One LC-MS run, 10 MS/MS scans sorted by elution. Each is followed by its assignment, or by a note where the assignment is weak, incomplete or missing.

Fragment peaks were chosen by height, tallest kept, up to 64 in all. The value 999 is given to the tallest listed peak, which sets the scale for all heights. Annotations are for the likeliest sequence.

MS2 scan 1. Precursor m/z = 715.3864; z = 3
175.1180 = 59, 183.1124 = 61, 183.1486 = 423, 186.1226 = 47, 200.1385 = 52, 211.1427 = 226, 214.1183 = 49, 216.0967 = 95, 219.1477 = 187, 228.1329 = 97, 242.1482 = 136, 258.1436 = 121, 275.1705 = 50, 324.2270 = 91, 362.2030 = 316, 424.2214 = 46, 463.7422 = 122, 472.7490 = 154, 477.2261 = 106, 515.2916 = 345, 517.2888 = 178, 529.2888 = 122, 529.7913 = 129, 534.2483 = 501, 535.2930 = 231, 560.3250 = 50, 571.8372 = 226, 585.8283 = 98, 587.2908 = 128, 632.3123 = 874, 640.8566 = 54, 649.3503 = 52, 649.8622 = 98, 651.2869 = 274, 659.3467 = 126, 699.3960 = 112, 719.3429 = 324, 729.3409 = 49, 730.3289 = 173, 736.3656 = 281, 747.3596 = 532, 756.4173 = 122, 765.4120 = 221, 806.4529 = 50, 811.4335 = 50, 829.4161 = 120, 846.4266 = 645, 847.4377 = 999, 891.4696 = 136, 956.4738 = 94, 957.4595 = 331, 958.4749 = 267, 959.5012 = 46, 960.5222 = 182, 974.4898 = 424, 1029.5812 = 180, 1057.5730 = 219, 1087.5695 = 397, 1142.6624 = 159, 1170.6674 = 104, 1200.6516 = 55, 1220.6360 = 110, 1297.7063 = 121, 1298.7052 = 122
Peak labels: no assignments
Leading candidate: none found

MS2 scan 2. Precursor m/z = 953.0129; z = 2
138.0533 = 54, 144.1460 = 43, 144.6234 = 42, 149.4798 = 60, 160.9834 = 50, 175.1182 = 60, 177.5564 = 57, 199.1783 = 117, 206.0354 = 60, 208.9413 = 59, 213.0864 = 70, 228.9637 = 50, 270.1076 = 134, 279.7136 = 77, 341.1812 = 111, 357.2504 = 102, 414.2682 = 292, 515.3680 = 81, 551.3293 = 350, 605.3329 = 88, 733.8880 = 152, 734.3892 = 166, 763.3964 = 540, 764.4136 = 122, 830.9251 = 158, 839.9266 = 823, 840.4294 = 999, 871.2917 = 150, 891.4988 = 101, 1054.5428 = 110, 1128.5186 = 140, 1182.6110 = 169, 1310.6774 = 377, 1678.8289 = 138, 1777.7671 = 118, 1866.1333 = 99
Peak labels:
y3	357.2504
y4	414.2682
y5	551.3293
y7	763.3964
y8	891.4988
y9	1054.5428
y10	1182.6110
y12	1310.6774
y14²⁺	733.8880
y16	1678.8289
y16²⁺	839.9266
y16-H2O²⁺	830.9251
a2	199.1783
int(PD)	213.0864
int(PDG)	270.1076
int(KPD)	341.1812
y14²⁺+i	734.3892
y16²⁺+i	840.4294
Leading candidate: LIPDGVGAQYKPDHGPLK
ID confidence: firm, 99%

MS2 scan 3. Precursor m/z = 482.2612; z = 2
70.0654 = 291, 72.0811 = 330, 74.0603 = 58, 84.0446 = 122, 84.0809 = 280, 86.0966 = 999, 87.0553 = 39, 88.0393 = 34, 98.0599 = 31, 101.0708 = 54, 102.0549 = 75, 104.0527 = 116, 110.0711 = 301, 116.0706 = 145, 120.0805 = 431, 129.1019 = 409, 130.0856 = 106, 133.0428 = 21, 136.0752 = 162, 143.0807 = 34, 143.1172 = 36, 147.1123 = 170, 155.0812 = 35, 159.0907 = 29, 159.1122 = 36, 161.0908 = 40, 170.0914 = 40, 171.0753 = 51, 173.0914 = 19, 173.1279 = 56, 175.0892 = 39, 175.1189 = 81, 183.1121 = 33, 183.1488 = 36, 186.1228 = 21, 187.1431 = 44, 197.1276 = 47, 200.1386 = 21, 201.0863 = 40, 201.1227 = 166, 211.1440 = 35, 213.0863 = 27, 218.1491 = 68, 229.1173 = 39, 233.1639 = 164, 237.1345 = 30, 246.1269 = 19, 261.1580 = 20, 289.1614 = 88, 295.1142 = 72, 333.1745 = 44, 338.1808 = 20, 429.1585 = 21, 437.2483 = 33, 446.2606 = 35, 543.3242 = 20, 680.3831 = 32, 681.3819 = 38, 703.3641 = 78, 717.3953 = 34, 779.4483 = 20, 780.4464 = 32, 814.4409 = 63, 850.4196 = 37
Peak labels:
y1	147.1123
y2	218.1491
y3	333.1745
y4	446.2606
y6	703.3641
y7	850.4196
b2	261.1580
y1-H2O	129.1019
y1-NH3	130.0856
y2-H2O	200.1386
y2-NH3	201.1227
a2	233.1639
immonium E-H2O	84.0446
immonium K-NH3	84.0809
immonium L/I	86.0966
immonium D	88.0393
immonium Q	101.0708
immonium E	102.0549
immonium F	120.0805
Leading candidate: LFEQIDAK
ID confidence: good, 85%

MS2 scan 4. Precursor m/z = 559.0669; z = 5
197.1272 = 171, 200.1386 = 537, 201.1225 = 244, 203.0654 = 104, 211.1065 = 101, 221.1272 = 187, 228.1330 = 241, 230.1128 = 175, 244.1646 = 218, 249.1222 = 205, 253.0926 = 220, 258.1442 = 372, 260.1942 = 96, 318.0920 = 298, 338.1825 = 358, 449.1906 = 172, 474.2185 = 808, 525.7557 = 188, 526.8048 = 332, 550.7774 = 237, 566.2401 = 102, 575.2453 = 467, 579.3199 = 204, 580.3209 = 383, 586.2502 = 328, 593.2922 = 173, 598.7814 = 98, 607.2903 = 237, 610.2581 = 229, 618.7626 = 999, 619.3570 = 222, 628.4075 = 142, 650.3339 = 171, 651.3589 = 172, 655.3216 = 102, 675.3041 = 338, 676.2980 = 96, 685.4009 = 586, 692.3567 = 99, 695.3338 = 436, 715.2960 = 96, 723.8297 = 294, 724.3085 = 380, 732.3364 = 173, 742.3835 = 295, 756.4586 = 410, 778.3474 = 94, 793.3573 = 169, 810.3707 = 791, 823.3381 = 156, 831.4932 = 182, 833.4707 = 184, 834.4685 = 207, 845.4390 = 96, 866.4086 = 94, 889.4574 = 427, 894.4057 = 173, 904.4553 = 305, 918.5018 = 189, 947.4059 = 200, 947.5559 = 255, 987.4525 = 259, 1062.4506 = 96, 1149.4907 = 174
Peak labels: no assignments
Leading candidate: unidentified

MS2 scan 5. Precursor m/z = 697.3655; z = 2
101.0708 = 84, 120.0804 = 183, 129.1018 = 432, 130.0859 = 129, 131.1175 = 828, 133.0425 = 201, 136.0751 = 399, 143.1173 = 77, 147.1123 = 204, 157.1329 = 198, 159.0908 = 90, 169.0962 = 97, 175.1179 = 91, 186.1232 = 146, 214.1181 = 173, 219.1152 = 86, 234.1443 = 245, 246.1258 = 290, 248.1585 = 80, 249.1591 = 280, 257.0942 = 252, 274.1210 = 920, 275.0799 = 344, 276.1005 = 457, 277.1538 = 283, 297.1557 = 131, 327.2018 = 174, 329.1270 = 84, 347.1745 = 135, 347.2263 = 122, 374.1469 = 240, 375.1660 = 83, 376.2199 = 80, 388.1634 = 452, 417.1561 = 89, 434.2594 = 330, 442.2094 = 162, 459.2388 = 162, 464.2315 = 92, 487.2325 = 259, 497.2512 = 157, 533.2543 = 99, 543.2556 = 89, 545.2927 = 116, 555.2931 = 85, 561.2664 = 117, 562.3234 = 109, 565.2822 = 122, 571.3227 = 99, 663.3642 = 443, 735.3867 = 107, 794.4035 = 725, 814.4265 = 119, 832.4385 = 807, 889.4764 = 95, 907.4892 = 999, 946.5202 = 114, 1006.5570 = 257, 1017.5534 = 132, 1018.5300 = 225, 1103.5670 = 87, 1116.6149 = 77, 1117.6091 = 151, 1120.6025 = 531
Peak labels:
y1	147.1123
y2	234.1443
y3	347.2263
y4	434.2594
y5	562.3234
y6	663.3642
y7	794.4035
y8	907.4892
y9	1006.5570
y10	1120.6025
b2	274.1210
b3	388.1634
b4	487.2325
y1-H2O	129.1018
y1-NH3	130.0859
y5-NH3	545.2927
y8-H2O	889.4764
y10-NH3	1103.5670
a2	246.1258
a4	459.2388
int(NV-CO)	186.1232
int(NV)	214.1181
int(C(+57.02)N)	275.0799
int(NVL)	327.2018
int(C(+57.02)NV)	374.1469
immonium Q	101.0708
immonium C(cam)	133.0425
Leading candidate: LC(+57.02)NVLMTQSLSK
ID confidence: firm, 99%
Probably mixed in: AGM(+15.99)VWPGLTSETK (2+), giving y2 248.1585, b3 276.1005, b4 375.1660, y4 464.2315, y5 565.2822, y7 735.3867, y8 832.4385

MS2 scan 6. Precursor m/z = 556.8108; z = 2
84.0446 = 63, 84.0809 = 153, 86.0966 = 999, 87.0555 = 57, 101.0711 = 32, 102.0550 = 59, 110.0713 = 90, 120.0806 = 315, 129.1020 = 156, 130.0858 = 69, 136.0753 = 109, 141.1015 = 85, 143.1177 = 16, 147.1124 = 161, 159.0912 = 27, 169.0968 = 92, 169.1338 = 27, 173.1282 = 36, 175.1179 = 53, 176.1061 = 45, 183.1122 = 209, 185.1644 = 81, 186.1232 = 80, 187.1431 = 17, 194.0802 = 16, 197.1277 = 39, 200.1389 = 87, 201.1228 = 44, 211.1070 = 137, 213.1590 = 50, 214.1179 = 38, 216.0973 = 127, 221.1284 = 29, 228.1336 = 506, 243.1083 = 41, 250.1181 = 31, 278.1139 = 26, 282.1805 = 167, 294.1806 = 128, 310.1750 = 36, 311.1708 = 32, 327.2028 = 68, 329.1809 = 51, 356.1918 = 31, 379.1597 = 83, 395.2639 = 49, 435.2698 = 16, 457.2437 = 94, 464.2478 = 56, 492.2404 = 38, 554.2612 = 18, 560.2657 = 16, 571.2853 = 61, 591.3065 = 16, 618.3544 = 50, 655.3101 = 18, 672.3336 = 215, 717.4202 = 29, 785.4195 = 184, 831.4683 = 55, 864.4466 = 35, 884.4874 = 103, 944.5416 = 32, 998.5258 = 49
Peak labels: no assignments
Leading candidate: unassigned

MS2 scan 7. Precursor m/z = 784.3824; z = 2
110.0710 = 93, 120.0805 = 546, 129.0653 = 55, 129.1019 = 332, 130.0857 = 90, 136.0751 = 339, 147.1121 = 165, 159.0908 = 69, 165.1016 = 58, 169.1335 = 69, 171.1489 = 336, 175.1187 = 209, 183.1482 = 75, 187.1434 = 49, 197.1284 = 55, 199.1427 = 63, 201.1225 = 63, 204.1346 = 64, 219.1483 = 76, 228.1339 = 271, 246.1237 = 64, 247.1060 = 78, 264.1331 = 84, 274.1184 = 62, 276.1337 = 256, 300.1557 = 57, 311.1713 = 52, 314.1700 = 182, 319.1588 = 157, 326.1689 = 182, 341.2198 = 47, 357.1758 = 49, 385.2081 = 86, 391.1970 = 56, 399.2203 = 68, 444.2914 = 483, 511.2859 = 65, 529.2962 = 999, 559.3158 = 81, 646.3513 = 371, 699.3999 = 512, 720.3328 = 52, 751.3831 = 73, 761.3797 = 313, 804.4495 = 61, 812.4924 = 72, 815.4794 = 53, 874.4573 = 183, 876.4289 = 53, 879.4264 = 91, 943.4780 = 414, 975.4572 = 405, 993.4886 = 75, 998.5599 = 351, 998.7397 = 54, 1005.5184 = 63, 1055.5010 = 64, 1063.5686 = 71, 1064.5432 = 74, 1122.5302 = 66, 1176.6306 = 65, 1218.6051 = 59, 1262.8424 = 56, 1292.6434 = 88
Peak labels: no assignments
Leading candidate: no peptide assigned

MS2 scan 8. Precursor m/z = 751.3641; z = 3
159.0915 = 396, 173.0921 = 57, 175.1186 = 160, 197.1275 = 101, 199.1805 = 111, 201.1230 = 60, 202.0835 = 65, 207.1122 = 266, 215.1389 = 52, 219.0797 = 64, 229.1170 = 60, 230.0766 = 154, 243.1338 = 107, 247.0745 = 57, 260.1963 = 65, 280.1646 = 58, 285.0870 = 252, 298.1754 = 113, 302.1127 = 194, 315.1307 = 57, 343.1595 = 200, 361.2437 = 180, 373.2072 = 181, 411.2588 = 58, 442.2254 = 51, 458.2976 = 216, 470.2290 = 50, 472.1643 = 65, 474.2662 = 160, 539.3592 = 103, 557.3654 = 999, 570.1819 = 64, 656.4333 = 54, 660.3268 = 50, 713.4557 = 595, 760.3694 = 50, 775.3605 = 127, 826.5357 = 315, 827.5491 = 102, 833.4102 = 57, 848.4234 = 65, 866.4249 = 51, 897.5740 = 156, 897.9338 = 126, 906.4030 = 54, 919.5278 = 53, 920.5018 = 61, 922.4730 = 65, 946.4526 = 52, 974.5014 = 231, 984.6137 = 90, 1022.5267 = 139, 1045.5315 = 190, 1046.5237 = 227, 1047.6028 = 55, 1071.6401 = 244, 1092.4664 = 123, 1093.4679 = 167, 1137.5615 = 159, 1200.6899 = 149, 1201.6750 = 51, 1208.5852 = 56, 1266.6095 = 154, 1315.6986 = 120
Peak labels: no assignments
Leading candidate: unassigned

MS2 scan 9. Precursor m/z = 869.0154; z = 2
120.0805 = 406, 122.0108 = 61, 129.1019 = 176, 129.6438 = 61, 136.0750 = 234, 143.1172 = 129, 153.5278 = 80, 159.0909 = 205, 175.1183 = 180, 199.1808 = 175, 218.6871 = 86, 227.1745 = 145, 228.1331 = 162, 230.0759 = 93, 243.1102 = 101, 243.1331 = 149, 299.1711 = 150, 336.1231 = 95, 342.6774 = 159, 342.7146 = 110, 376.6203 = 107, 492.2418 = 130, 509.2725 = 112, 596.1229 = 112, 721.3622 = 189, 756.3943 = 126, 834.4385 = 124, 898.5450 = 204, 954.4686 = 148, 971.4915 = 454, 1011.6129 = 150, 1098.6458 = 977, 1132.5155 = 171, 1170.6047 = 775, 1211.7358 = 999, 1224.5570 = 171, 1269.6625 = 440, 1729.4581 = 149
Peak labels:
y1	175.1183
y8	898.5450
y9	1011.6129
y10	1098.6458
y11	1211.7358
b3	299.1711
b5-NH3	509.2725
a2	143.1172
Leading candidate: GLQNIISLTPAVILER
ID confidence: good, 90%

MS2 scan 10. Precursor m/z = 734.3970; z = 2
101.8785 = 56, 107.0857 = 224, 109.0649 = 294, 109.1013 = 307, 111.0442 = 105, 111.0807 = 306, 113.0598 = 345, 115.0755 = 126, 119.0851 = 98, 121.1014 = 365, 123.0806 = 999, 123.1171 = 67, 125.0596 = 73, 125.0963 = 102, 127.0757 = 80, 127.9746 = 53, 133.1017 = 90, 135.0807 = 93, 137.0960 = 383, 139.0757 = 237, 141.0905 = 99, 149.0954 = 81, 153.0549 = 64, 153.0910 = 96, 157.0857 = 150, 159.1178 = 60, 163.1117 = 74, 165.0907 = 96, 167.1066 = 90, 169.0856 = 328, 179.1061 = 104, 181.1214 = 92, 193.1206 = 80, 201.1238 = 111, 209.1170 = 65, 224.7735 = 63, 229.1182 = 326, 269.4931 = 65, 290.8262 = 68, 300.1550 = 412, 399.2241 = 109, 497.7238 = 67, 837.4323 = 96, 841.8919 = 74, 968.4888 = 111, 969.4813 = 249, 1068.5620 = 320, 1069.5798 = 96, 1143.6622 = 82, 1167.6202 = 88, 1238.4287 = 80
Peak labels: no assignments
Leading candidate: no peptide assigned

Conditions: The sample was prepared from Mytilus edulis. Experimental condition: material: digestive gland mitochondria; extract: phosphoprotein enrichment; treatment: normoxic control. Protease used: trypsin. The instrument used was Q Exactive.